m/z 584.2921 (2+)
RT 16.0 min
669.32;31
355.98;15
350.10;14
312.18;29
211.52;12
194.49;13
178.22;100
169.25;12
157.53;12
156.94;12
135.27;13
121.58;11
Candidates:
  AGQK(gg)GYHHR 90%
Modifications: a diglycine remnant of ubiquitin on K4
Formula: C49H74N20O14
Intensity explained: 22%
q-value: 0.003
Observed mass: 1166.570 Da
Residues whose order the peaks leave open: A1-K4, G5-H7, H8-R9
Peak assignments: y2 312.18 | y5 669.32

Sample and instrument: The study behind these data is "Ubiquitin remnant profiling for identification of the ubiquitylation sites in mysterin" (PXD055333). The sample under study is from Homo sapiens. Sample details: strain: HEK293T; material: cells; genotype: mysterin ATPase mutant (K2426A/K2775A) overexpression; extract: K-ε-GG ubiquitin remnant peptide enrichment. Digest: trypsin. Acquisition: HCD on Orbitrap Fusion Lumos.